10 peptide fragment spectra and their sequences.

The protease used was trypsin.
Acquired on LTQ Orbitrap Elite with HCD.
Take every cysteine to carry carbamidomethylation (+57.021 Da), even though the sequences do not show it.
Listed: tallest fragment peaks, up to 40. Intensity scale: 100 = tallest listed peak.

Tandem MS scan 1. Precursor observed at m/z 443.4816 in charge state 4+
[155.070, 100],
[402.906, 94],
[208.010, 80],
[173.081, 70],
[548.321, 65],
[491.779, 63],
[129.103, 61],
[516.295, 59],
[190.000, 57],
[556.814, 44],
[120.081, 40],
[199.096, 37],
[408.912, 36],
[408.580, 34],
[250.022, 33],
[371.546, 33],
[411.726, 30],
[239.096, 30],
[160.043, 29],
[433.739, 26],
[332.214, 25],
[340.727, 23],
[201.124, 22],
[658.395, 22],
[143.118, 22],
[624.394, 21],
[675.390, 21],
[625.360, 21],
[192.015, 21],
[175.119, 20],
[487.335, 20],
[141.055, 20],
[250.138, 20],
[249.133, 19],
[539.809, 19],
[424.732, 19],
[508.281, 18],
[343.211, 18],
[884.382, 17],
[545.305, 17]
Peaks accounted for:
ion	m/z
y1	175.119
b2	201.124
y9+++	371.546
y4	487.335
y9++	556.814
y5	624.394
Candidate: LSEEAEPDIYHAIKR
P(correct): 0.90
Mass error: +1.4 ppm

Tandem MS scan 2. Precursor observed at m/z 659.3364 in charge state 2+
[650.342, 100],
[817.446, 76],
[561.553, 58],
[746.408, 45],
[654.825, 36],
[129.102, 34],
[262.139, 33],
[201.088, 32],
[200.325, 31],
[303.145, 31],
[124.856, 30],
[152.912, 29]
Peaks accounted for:
ion	m/z
y1-H2O	129.102
b2	201.088
y2	262.139
prec-H2O++	650.342
y6	746.408
y7	817.446
Candidate: EAATQADQLKDK
P(correct): 0.90
Mass error: +0.8 ppm

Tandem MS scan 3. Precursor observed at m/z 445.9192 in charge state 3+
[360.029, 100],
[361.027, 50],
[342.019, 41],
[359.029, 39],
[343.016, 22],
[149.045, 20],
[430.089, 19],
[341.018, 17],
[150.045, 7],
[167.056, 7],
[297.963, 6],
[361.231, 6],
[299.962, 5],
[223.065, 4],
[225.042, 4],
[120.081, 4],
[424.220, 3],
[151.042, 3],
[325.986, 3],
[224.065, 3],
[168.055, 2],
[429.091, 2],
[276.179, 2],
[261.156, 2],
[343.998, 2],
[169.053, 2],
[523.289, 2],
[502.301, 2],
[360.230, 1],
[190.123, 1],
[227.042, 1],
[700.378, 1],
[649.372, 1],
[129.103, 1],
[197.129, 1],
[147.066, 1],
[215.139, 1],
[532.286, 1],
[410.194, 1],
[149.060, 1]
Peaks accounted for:
ion	m/z
imm(F)	120.081
y1-H2O	129.103
y3	261.156
y4	424.220
y5	523.289
b5	532.286
b7	700.378
Candidate: AANKFPAIVYGGK
P(correct): 0.90
Mass error: +0.8 ppm

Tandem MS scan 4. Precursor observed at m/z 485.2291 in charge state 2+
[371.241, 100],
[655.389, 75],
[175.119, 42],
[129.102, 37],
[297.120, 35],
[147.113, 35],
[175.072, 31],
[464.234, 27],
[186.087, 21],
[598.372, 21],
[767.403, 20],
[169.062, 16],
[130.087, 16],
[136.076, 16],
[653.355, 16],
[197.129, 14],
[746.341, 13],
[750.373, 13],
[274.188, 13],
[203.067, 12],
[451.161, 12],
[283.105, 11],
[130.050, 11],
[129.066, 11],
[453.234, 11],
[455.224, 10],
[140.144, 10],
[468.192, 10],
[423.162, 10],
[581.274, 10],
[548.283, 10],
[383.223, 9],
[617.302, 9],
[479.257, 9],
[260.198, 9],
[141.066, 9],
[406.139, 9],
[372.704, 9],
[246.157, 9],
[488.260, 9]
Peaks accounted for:
ion	m/z
y1-H2O	129.102
y1-NH3	130.087
imm(Y)	136.076
y1	147.113
a2	175.072
b2	203.067
y2	260.198
y5	653.355
y6-NH3	750.373
y6	767.403
Candidate: DSNTEYLK
P(correct): 0.98
Mass error: -1.5 ppm

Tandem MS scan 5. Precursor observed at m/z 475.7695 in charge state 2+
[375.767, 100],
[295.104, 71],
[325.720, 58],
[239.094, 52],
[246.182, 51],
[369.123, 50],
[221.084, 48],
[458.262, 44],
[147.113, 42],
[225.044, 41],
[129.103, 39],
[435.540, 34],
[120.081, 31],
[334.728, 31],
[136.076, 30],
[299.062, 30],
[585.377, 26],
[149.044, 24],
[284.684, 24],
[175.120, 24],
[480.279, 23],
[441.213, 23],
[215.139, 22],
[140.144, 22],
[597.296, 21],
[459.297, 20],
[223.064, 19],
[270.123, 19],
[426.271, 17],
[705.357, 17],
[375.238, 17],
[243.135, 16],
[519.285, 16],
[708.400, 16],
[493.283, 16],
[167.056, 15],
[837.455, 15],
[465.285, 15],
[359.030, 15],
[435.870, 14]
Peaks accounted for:
ion	m/z
y1-H2O	129.103
y1	147.113
a2	215.139
b2	243.135
y2	246.182
y4	458.262
a4	465.285
b4	493.283
b6	705.357
y6	708.400
y7	837.455
Candidate: LEIHPDVK
P(correct): 0.98
Mass error: +1.2 ppm

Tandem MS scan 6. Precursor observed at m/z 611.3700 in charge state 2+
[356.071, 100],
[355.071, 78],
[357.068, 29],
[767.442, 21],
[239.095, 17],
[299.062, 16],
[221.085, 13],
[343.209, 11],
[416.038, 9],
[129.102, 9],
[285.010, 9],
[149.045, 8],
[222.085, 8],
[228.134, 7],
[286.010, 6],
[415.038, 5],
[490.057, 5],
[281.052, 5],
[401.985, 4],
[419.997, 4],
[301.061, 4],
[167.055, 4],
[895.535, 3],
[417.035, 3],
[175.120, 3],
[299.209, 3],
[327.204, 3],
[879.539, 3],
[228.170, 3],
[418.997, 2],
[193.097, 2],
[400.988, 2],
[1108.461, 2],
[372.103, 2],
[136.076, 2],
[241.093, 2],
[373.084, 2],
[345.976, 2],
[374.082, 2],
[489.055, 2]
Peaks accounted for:
ion	m/z
y1	175.120
b3	228.134
a4	299.209
b4	327.204
y3	343.209
y7	767.442
b9	879.539
y8	895.535
Candidate: AGVVKPVLDPAR
P(correct): 0.90
Mass error: +1.1 ppm

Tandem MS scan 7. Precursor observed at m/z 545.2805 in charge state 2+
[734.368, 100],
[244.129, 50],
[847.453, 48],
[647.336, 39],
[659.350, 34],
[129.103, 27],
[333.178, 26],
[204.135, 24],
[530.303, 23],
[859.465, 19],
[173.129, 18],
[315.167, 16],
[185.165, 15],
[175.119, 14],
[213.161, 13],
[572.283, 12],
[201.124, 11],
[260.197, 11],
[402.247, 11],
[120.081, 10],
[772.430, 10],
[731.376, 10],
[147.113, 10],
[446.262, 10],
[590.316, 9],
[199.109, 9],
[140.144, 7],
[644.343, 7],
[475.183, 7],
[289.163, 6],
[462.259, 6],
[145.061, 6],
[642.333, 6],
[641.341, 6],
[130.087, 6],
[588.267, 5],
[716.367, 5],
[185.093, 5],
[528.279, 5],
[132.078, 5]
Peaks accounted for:
ion	m/z
y1	175.119
y2	289.163
y3	402.247
y4	530.303
y5-H2O	641.341
y5	659.350
y6	772.430
y7	859.465
Candidate: ETSLEQLNR
P(correct): 0.99
Mass error: +0.2 ppm

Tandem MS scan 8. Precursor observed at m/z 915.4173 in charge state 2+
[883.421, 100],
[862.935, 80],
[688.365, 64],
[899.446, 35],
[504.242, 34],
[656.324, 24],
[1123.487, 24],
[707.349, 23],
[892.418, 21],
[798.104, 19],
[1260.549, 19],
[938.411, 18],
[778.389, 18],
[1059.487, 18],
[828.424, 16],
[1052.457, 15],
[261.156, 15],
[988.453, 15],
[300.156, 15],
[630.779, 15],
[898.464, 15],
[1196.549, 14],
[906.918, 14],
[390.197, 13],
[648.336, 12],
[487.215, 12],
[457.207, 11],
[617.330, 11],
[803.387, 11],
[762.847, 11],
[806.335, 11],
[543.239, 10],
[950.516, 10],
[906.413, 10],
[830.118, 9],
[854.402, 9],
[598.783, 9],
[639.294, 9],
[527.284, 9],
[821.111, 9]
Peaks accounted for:
ion	m/z
b6	457.207
y11-CH4SO++	598.783
y11++	630.779
y6	648.336
b8	707.349
b9	778.389
y8-CH4SO	828.424
prec-CH4SO++	883.421
y8	892.418
prec-H2O++	906.413
prec-NH3++	906.918
b10	938.411
y9-CH4SO	988.453
y9	1052.457
y10-CH4SO	1059.487
y10	1123.487
y11-CH4SO	1196.549
y11	1260.549
Candidate: AGEAGALHACPM(+15.99)PSSTTR
P(correct): 0.90
Mass error: +0.2 ppm

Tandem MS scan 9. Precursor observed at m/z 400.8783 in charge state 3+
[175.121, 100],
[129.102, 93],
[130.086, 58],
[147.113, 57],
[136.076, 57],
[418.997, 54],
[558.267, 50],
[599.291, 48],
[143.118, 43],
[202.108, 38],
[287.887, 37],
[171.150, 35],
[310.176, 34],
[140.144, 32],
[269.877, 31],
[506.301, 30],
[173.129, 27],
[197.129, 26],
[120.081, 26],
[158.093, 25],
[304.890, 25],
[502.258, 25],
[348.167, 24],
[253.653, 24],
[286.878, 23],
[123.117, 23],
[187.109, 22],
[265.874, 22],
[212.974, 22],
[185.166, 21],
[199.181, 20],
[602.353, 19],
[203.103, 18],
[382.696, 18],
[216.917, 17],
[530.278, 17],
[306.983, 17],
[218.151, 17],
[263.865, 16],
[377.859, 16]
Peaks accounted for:
ion	m/z
y1-H2O	129.102
y1-NH3	130.086
imm(Y)	136.076
y1	147.113
y4++	253.653
y2	310.176
b6++	348.167
y4	506.301
b5	558.267
Candidate: HSYGLHPVYK
P(correct): 0.90
Mass error: +3.6 ppm

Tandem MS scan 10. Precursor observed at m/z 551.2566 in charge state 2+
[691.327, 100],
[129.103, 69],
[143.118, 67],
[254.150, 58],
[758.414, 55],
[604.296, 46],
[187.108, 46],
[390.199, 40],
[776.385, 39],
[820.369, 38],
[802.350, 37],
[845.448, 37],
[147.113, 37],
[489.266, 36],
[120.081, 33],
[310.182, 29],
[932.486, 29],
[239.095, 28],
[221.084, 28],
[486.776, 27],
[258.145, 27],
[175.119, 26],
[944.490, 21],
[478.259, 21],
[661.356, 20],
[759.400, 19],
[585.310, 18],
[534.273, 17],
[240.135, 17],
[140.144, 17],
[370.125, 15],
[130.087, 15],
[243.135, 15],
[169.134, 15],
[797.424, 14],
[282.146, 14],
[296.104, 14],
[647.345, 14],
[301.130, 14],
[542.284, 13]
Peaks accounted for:
ion	m/z
y1-H2O	129.103
y1-NH3	130.087
y1	147.113
a3	254.150
y2-H2O	258.145
b3	282.146
y3	390.199
y4	489.266
y5	604.296
y6	691.327
y7	820.369
Candidate: (-17.03)-QGIESDVNEK
P(correct): 0.99
Mass error: +0.1 ppm